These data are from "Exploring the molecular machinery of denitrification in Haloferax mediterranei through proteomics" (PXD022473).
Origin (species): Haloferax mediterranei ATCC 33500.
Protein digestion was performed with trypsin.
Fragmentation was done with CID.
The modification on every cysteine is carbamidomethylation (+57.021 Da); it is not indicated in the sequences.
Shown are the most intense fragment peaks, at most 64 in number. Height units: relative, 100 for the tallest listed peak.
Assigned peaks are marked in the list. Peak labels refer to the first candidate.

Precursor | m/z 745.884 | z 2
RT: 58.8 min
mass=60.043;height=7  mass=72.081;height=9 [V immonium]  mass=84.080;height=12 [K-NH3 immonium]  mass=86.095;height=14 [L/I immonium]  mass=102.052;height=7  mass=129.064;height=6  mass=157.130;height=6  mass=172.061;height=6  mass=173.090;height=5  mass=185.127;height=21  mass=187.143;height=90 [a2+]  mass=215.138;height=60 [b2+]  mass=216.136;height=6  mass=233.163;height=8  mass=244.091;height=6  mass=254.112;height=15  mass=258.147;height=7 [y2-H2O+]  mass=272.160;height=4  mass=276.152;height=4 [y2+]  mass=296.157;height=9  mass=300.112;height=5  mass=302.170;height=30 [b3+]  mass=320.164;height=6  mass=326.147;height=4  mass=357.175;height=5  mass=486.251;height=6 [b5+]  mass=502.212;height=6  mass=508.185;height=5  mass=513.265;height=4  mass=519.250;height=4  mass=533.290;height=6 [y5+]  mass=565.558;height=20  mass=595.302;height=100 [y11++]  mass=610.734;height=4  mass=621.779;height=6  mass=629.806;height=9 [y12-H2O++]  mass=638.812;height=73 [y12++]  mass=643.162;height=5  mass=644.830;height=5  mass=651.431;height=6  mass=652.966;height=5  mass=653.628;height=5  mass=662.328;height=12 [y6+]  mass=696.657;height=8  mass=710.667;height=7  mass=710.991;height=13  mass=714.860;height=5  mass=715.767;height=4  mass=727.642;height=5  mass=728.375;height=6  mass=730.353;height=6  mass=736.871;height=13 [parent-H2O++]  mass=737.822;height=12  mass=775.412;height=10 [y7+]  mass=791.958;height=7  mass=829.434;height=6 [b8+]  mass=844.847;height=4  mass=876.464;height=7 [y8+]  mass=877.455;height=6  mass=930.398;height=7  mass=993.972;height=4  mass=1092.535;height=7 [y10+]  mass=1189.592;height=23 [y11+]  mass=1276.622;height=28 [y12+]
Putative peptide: TISPSETLESAVEK
Probability correct: 99%
Other contenders: none found
Modifications: none; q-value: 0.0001; Neutral mass: 1489.753 Da